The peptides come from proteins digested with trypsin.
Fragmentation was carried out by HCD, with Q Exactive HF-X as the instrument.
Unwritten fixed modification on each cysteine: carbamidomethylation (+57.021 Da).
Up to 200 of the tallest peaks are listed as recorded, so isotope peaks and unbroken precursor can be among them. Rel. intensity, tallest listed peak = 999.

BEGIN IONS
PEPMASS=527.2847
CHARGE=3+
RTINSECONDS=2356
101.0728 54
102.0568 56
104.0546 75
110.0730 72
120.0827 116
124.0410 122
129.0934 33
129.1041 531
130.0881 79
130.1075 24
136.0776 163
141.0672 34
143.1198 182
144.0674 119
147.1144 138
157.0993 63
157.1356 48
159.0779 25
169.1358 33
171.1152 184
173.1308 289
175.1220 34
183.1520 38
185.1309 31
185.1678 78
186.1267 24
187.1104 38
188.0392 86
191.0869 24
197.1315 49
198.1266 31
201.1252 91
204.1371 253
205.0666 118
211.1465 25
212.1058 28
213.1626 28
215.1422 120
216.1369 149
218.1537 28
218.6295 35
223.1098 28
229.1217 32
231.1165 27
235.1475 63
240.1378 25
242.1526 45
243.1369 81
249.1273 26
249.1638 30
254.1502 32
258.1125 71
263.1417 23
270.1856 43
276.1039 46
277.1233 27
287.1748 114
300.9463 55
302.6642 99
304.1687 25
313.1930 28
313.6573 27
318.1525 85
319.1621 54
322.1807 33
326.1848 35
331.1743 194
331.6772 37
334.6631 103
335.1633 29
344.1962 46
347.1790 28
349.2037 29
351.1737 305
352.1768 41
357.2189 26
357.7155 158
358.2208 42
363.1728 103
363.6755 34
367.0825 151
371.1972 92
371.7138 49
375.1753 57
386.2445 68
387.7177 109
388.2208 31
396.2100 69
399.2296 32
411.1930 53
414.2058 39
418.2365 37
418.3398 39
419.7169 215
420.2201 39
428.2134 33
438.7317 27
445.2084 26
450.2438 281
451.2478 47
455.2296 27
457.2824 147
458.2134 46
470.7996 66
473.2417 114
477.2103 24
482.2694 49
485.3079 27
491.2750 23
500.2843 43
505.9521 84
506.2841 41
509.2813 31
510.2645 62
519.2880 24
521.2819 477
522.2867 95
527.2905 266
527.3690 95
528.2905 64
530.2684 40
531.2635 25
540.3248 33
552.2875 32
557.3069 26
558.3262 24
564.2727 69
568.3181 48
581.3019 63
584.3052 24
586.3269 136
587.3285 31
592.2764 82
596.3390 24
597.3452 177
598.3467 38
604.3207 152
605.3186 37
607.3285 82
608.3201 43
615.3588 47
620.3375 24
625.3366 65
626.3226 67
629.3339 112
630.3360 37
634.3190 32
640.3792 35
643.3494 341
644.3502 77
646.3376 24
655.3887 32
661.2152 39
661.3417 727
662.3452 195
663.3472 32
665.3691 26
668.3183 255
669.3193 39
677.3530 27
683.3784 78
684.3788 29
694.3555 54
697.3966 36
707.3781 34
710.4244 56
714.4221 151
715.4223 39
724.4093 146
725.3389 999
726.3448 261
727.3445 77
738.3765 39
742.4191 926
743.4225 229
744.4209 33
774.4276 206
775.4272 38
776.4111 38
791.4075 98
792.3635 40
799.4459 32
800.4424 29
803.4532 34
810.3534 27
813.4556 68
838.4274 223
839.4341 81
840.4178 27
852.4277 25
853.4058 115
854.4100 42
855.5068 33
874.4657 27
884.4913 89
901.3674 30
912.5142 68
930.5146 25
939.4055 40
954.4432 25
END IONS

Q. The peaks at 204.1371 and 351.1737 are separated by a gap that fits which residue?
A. Gap 147.0366: methionine (M) with oxidation, residue mass 147.0354.

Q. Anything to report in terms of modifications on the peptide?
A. Yes, oxidation on M10 and oxidation on M13.

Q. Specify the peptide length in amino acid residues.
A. Peptide length = 15 residues.

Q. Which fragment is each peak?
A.
| m/z | ion |
|---|---|
| 147.11 | y1 |
| 204.14 | y2 |
| 351.17 | y3 |
| 450.24 | y4 |
| 521.28 | y5 |
| 668.32 | y6 |
| 334.66 | y6++ |
| 725.34 | y7 |
| 363.17 | y7++ |
| 838.43 | y8 |
| 419.72 | y8++ |
| 216.14 | b2 |
| 344.20 | b3 |
| 473.24 | b4 |
| 586.33 | b5 |
| 643.35 | b6 |
| 322.18 | b6++ |
| 742.42 | b7 |
| 371.71 | b7++ |
| 855.51 | b8 |
| 129.10 | y1-H2O |
| 130.09 | y1-NH3 |
| 186.13 | y2-H2O |
| 187.11 | y2-NH3 |
| 287.17 | y3-CH4SO |
| 386.24 | y4-CH4SO |
| 457.28 | y5-CH4SO |
| 604.32 | y6-CH4SO |
| 302.66 | y6-CH4SO++ |
| 661.34 | y7-CH4SO |
| 331.17 | y7-CH4SO++ |
| 774.43 | y8-CH4SO |
| 387.72 | y8-CH4SO++ |
| 930.51 | y10-CH4SO |
| 198.13 | b2-H2O |
| 326.18 | b3-H2O |
| 455.23 | b4-H2O |
| 568.32 | b5-H2O |
| 625.34 | b6-H2O |
| 626.32 | b6-NH3 |
| 724.41 | b7-H2O |
| 714.42 | a7 |
| 505.95 | precursor-CH4SO+++ |
| 143.12 | IG-CO internal |
| 157.10 | GV internal |
| 171.12 | IG internal |
| 185.17 | VI-CO internal |
| 205.07 | GM(+15.99) internal |
| 213.16 | VI internal |
| 215.14 | EI-CO internal |
| 243.14 | EI internal |
| 258.11 | QE internal |
| 270.19 | IGV internal |
| 276.10 | GM(+15.99)A internal |
| 318.15 | IGM(+15.99) internal |
| 371.20 | QEI internal |
| 375.18 | GM(+15.99)AV internal |
| 399.23 | EIGV internal |
| 101.07 | Q immonium |
| 102.06 | E immonium |
| 104.05 | M immonium |
| 130.11 | y1-H2O isotope |
| 331.68 | y7-CH4SO++ isotope |
| 335.16 | y6++ isotope |
| 352.18 | y3 isotope |
| 363.68 | y7++ isotope |
| 388.22 | y8-CH4SO++ isotope |
| 420.22 | y8++ isotope |
| 451.25 | y4 isotope |
| 506.28 | precursor-CH4SO+++ isotope |
| 522.29 | y5 isotope |
| 587.33 | b5 isotope |
| 605.32 | y6-CH4SO isotope |
| 644.35 | b6 isotope |
| 662.35 | y7-CH4SO isotope |
| 663.35 | y7-CH4SO 2nd isotope |
| 669.32 | y6 isotope |
| 715.42 | a7 isotope |
| 726.34 | y7 isotope |
| 727.34 | y7 2nd isotope |
| 743.42 | b7 isotope |
| 744.42 | b7 2nd isotope |
| 775.43 | y8-CH4SO isotope |
| 839.43 | y8 isotope |

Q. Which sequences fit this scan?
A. SKQEIGVIGM(+15.99)AVM(+15.99)GK
Reliability: 99%
Close rivals: -

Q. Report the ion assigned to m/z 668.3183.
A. The peak at m/z 668.3183 is the ion y6, which here means the last 6 residues (MAVMGK), charge 1+.

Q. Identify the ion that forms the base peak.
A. The ion y7 accounts for m/z 725.3389: the last 7 residues (GMAVMGK), charge 1+.